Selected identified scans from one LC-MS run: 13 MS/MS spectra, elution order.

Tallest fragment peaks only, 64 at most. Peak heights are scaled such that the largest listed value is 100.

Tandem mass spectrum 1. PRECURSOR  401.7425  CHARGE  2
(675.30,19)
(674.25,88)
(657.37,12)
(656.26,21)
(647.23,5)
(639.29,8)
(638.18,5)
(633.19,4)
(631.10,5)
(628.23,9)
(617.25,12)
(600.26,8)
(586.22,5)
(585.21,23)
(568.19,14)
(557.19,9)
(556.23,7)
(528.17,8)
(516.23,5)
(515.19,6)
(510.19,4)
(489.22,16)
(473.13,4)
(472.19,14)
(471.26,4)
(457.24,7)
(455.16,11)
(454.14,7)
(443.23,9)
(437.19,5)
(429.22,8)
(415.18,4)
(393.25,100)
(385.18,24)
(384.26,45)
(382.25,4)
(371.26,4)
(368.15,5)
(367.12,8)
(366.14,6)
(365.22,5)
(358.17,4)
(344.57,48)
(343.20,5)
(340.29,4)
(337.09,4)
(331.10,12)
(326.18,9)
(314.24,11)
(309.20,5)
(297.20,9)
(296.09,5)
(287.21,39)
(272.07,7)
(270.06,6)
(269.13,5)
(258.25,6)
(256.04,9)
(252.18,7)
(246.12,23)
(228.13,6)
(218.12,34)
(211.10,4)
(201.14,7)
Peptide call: KGQSALAK
Confidence: 99%
Explained intensity: 38%
Protein: ABC transporter glutamine-binding protein GlnH (glnH, O34563)
Taxon: Bacillus subtilis
Identified fragments: y2 218.12, b3-H2O 296.09, y3 331.10, b5-H2O 454.14, b5-NH3 455.16, y5-H2O 471.26, b5 472.19, b5 13C 473.13, y5 489.22, a6 557.19, b6-NH3 568.19, b6 585.21, b6 13C 586.22, y6-NH3 600.26, y6 617.25, b7-H2O 638.18, b7-NH3 639.29, b7 656.26, y7 674.25, y7 13C 675.30

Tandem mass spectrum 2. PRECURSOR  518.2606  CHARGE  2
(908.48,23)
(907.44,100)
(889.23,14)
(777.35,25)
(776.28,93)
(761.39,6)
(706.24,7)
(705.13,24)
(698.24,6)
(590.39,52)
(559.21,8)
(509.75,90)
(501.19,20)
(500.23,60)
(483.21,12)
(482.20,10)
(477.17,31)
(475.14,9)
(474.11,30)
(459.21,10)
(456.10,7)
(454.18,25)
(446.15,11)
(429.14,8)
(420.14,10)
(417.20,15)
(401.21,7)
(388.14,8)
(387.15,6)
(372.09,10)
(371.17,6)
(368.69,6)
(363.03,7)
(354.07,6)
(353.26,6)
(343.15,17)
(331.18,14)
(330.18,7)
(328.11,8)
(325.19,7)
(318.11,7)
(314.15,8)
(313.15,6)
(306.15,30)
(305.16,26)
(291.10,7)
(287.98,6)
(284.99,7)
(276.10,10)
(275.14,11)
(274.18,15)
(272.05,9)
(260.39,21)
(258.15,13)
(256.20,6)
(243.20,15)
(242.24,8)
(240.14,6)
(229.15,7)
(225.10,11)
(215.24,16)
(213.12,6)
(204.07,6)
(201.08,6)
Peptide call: KMADLGGSEK
Confidence: 99%
Explained intensity: 48%
Protein: Uncharacterized ABC transporter ATP-binding protein YkpA (ykpA, O31716)
Taxon: Bacillus subtilis
Identified fragments: b2-H2O 242.24, b2-NH3 243.20, y2-H2O 258.15, b3-H2O 313.15, b3-NH3 314.15, b3 331.18, y7^2+ 353.26, y3 363.03, y4 420.14, b4-NH3 429.14, b4 446.15, y9^2+ 454.18, y5-H2O 459.21, y5 477.17, b5 559.21, y6 590.39, y7 705.13, y7 13C 706.24, y8 776.28, y8 13C 777.35, b9 889.23, y9 907.44, y9 13C 908.48

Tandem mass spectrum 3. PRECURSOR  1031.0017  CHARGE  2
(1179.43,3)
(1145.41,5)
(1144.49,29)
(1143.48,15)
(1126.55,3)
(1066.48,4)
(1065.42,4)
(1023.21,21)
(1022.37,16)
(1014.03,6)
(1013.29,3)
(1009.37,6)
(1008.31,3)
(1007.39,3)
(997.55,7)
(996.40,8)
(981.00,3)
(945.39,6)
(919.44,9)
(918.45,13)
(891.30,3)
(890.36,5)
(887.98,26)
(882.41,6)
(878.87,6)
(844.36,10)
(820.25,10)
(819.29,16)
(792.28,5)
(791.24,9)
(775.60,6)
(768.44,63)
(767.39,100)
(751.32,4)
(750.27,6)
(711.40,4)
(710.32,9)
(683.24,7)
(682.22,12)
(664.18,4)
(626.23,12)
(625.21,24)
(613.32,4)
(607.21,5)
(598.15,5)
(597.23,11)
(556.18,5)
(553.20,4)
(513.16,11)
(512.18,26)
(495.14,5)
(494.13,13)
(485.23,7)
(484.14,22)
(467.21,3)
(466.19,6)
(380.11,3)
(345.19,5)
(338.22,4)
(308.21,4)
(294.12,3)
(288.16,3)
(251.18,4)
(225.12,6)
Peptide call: TADSHLGHVFNDGPGPNGLR
Confidence: 99%
Explained intensity: 69%
Protein: Peptide methionine sulfoxide reductase MsrB (msrB, P54155)
Taxon: Bacillus subtilis
Identified fragments: y2 288.16, y3 345.19, a5 484.14, b5-H2O 494.13, b5 512.18, b5 13C 513.16, y5 556.18, a6 597.23, b6-H2O 607.21, y6 613.32, b6 625.21, b6 13C 626.23, b7-H2O 664.18, b7 682.22, b7 13C 683.24, y7 710.32, y7 13C 711.40, y8-NH3 750.27, y8-NH3 13C 751.32, y8 767.39, y8 13C 768.44, a8 791.24, b8 819.29, b8 13C 820.25, y16^2+ 844.36, y9 882.41, a9 890.36, b9 918.45, b9 13C 919.44, y10 996.40, b10 1065.42, y11-NH3 1126.55, y11 1143.48, b11 1179.43

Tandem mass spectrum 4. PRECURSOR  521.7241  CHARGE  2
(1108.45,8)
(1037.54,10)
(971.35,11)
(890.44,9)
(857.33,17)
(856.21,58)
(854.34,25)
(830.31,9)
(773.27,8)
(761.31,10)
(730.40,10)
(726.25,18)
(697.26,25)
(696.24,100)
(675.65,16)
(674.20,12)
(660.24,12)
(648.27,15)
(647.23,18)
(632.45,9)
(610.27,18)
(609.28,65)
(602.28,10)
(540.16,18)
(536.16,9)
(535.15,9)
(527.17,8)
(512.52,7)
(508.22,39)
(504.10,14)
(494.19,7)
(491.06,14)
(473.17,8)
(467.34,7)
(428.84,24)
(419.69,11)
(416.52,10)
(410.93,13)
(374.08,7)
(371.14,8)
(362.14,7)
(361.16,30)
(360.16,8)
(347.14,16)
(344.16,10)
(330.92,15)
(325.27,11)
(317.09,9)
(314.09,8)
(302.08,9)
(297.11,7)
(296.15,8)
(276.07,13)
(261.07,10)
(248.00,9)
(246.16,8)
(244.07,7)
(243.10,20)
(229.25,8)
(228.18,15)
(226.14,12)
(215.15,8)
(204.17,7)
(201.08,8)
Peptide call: ADC(+57.02)STFWR
Confidence: 99%
Explained intensity: 45%
Protein: Intracellular iron chaperone frataxin (fra, Q797E6)
Taxon: Bacillus subtilis
Identified fragments: y4-H2O^2+ 296.15, y2-NH3 344.16, b3 347.14, y2 361.16, y2 13C 362.14, y6^2+ 428.84, y3 508.22, b5 535.15, y4 609.28, y4 13C 610.27, y5 696.24, y5 13C 697.26, y6 856.21, y6 13C 857.33, y7 971.35

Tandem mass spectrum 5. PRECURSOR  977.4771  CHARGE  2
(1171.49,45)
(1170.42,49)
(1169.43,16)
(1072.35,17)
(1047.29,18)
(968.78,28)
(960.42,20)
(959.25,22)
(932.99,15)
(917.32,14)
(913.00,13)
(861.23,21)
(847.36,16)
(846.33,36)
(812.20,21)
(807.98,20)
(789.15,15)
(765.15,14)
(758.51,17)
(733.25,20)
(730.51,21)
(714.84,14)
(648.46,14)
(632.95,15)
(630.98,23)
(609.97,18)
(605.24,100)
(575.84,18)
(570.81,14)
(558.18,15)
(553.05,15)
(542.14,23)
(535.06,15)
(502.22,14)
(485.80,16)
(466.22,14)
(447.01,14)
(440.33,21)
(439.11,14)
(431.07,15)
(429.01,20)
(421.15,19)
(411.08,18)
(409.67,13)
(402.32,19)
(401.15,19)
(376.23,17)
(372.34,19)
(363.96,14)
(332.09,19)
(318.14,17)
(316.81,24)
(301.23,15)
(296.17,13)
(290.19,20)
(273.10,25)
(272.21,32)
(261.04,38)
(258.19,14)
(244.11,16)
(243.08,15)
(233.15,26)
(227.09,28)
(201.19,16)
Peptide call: FLAEDITADHHVPAFDR
Confidence: 90%
Explained intensity: 18%
Protein: Molybdopterin molybdenumtransferase (moeA, O31703)
Taxon: Bacillus subtilis
Identified fragments: a2 233.15, b2-H2O 243.08, b2 261.04, y2 290.19, b3 332.09, b5-H2O 558.18, y5 605.24

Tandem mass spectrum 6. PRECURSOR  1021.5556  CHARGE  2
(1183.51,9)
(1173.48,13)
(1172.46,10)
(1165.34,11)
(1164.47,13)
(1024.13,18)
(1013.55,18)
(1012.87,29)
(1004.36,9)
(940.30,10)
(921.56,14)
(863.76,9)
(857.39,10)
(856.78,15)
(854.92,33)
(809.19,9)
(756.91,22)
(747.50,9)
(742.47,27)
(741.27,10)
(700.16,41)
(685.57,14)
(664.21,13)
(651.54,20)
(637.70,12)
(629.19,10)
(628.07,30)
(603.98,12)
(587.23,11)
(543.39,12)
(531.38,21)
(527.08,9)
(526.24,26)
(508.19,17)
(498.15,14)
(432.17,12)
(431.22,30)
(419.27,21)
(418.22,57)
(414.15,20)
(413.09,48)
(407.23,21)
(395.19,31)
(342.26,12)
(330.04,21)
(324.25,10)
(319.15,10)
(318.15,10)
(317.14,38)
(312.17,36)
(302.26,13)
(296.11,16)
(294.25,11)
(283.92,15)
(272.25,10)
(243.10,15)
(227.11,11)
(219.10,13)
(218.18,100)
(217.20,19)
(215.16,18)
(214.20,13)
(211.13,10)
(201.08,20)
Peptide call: ESITIEDLRDEPIITVAK
Confidence: 99%
Explained intensity: 45%
Protein: HTH-type transcriptional regulator AlsR (alsR, Q04778)
Taxon: Bacillus subtilis
Identified fragments: y2-NH3 201.08, b2 217.20, y2 218.18, a3 302.26, b3-H2O 312.17, y3 317.14, b3 330.04, b4-H2O 413.09, y4 418.22, y4 13C 419.27, b4 431.22, b5-H2O 526.24, b5-H2O 13C 527.08, y5 531.38, y11^2+ 628.07, y12^2+ 685.57, b12^2+ 700.16

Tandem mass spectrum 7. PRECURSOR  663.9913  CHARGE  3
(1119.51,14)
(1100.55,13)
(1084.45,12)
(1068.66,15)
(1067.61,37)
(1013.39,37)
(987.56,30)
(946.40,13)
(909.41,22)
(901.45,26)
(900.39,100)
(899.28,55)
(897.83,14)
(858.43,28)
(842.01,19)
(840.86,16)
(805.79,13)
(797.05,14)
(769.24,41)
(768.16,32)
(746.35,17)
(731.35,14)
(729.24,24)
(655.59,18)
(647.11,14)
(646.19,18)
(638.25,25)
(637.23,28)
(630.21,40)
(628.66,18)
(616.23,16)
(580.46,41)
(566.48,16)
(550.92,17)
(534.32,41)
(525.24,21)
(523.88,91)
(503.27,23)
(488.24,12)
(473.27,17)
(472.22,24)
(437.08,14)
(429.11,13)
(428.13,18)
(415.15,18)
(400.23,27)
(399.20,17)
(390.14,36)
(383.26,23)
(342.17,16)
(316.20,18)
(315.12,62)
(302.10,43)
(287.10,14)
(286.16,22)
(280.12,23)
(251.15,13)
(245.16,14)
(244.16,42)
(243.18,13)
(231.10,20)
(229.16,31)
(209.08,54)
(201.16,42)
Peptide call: DDAIMVGDNLNTDILGASR
Confidence: 90%
Explained intensity: 13%
Protein: Phosphoserine phosphatase (serB, P94512)
Taxon: Bacillus subtilis
Identified fragments: b2 231.10, b3 302.10, y4 390.14, b4 415.15, y5 503.27, y6 616.23, b12^2+ 630.21, y7 731.35, y9 946.40

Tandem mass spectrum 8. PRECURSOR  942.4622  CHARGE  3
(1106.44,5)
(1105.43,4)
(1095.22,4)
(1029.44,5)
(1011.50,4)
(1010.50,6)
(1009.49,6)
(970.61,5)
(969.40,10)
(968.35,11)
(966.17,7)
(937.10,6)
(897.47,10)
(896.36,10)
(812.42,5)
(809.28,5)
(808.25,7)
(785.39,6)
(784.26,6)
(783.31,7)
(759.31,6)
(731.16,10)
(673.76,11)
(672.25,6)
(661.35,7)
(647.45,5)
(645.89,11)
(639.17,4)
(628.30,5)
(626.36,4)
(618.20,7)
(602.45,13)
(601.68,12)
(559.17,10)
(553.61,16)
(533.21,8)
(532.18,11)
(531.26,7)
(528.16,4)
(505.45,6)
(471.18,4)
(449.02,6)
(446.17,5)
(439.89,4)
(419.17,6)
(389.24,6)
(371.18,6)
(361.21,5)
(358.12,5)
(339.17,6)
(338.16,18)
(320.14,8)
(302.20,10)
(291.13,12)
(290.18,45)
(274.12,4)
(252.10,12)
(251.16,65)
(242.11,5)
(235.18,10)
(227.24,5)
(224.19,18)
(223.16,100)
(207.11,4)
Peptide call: HISPGFSGILLEDIGSPHC(+57.02)FEIEDR
Confidence: 99%
Explained intensity: 50%
Protein: NAD-dependent malic enzyme 1 (mleA, P54572)
Taxon: Bacillus subtilis
Identified fragments: a2 223.16, b2 251.16, y2 290.18, b3 338.16, y3 419.17, y4 532.18, y9^2+ 601.68, b12^2+ 626.36, b6 639.17, y5 661.35, y11^2+ 673.76, b8 783.31, y6 808.25, b16^2+ 812.42, b9 896.36, y7 968.35, b10 1009.49, y8 1105.43

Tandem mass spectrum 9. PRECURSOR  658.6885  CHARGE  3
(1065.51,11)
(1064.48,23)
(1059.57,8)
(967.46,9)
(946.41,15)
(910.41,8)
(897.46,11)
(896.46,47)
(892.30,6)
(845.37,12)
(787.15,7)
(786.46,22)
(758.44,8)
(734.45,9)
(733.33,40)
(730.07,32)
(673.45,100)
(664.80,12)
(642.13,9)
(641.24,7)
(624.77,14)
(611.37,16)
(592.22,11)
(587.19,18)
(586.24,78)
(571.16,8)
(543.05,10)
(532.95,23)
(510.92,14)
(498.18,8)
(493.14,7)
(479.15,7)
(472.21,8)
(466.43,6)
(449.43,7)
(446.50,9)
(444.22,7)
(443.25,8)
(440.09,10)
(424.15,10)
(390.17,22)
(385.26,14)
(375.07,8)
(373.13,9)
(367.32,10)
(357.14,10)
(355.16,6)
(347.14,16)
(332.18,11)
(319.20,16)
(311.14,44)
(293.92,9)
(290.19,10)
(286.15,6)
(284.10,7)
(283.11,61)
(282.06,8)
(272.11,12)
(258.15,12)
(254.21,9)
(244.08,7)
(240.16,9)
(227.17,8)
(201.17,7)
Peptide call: MGTIILPPMPAFYNRPR
Confidence: 90%
Explained intensity: 26%
Protein: Probable UbiX-like flavin prenyltransferase (bsdB, P94404)
Taxon: Bacillus subtilis
Identified fragments: y2-H2O 254.21, y2 or b3-H2O 272.11, b3 290.19, b4-H2O 385.26, y11^3+ 449.43, b5-H2O 498.18, y8^2+ 510.92, b6-H2O 611.37, y10^2+ 624.77, y11^2+ 673.45, y12^2+ 730.07, y13^2+ 786.46

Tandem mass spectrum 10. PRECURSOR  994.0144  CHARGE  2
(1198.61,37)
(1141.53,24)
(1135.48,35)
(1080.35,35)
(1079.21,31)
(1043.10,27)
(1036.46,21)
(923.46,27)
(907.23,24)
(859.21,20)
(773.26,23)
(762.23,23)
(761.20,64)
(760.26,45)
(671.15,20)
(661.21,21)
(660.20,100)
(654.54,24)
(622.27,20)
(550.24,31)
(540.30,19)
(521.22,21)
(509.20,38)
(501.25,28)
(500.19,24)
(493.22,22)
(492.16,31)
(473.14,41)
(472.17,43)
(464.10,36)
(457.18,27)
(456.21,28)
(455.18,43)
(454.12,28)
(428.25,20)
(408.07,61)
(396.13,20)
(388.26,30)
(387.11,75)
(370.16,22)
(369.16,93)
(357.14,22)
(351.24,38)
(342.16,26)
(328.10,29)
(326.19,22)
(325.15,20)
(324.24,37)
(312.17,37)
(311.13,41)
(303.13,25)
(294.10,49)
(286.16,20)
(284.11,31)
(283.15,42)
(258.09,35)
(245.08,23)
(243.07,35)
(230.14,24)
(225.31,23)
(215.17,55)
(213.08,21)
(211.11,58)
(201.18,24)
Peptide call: LVDEYMSLLTLSTINM(+15.99)K
Confidence: 90%
Explained intensity: 12%
Protein: Purine biosynthesis transcriptional repressor PurR (purR, P37551)
Taxon: Bacillus subtilis
Identified fragments: b2 213.08, y2 294.10, b3 328.10, y3 408.07, y4 521.22, y5 622.27, y8 923.46, y9 1036.46

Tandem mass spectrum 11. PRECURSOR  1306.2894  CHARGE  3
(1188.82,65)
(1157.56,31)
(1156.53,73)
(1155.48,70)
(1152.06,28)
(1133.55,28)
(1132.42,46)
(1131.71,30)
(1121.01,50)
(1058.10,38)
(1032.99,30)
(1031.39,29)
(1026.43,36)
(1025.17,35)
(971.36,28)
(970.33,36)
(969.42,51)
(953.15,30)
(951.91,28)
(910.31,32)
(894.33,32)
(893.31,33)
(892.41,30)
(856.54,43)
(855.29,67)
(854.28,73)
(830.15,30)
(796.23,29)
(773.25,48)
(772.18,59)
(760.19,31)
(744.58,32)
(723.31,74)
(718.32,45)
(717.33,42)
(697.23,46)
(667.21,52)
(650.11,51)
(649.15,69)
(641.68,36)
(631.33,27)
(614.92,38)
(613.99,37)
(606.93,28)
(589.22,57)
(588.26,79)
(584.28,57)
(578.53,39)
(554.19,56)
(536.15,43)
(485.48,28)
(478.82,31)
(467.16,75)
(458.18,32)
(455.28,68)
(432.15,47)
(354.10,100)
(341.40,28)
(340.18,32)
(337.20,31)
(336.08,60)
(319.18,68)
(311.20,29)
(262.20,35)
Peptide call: ESHLSLKDDYEVTC(+57.02)PELDELVFAAWDHEGVIGSR
Confidence: 99%
Explained intensity: 37%
Protein: Galactokinase (galK, P39574)
Taxon: Bacillus subtilis
Identified fragments: y2 262.20, y3 319.18, b3-H2O 336.08, b3 354.10, y4 432.15, b4 467.16, y9^2+ 485.48, b5 554.19, y6 588.26, b6 667.21, y7 717.33, y8 854.28, b8-H2O 892.41, b8 910.31, y9 969.42, y9 13C 970.33, y20^2+ 1121.01, y10 1155.48, y31^3+ 1188.82

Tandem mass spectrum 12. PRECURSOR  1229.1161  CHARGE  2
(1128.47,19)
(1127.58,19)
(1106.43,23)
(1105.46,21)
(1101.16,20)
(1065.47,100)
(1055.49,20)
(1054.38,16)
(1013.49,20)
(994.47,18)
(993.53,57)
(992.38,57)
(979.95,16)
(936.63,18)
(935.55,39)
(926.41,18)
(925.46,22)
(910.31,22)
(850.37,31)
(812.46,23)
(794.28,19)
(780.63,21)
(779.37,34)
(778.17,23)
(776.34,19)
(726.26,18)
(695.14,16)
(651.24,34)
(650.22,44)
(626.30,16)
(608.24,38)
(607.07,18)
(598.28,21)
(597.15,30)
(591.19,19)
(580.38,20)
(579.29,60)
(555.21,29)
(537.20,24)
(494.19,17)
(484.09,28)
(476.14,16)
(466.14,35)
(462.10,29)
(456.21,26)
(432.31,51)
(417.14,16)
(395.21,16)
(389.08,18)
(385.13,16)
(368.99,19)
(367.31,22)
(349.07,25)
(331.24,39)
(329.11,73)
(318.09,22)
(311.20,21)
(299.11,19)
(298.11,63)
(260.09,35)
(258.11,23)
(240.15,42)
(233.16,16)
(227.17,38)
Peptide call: EKAPEASVLEFENYAEAFTALK
Confidence: 99%
Explained intensity: 44%
Protein: ABC transporter glutamine-binding protein GlnH (glnH, O34563)
Taxon: Bacillus subtilis
Identified fragments: b2-H2O 240.15, b2 258.11, y2 260.09, b3-H2O 311.20, b3 329.11, y3 331.24, y4 432.31, b5-H2O 537.20, b5 555.21, y5 579.29, y5 13C 580.38, b6-H2O 608.24, b6 626.30, y6 650.22, y7 779.37, b8-H2O 794.28, b8 812.46, y8 850.37, b9 925.46, y9 1013.49, b10 1054.38, y19^2+ 1065.47, y10 1127.58

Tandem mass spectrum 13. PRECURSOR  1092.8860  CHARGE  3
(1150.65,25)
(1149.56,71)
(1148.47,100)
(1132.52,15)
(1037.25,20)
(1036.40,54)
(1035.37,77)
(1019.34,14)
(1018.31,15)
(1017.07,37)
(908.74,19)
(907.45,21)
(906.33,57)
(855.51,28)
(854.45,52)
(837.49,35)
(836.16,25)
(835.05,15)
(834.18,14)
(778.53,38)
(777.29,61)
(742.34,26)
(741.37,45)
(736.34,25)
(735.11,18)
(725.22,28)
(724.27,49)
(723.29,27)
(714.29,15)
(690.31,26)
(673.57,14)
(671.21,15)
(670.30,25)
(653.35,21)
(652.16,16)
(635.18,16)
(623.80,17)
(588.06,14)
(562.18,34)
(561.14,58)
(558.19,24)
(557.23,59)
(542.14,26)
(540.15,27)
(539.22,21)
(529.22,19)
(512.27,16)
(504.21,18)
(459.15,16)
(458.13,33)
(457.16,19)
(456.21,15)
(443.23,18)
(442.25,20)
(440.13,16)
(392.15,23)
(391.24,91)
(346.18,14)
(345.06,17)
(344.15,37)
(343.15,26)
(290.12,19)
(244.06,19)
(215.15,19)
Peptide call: TLENVLAIYNNPVM(+15.99)VVGDAVIEESEGITDR
Confidence: 99%
Explained intensity: 58%
Protein: Uncharacterized protein YxbC (yxbC, P46327)
Taxon: Bacillus subtilis
Identified fragments: b2 215.15, y2 290.12, b3 344.15, y3 391.24, y3 13C 392.15, b4-H2O 440.13, b4 458.13, y4 504.21, a5 529.22, b5-H2O 539.22, b5 557.23, b5 13C 558.19, y5 561.14, b6 670.30, y6 690.31, b7-H2O 723.29, b7 741.37, b7 13C 742.34, y7 777.29, b8 854.45, b8 13C 855.51, y8 906.33, y8 13C 907.45, y9 1035.37, y9 13C 1036.40, y10 1148.47, y10 13C 1149.56

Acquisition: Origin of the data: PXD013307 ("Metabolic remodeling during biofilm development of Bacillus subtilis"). Source organism: Bacillus subtilis subsp. subtilis NCIB 3610 = ATCC 6051 = DSM 10. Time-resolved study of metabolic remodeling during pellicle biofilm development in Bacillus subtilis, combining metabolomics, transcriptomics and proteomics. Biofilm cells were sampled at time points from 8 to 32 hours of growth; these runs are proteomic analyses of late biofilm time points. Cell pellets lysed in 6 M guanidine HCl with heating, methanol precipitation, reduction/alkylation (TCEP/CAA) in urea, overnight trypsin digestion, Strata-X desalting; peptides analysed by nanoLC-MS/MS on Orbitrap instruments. Protease used: trypsin. The spectra were recorded with HCD fragmentation. Expect fragment mass errors of up to 0.5 m/z.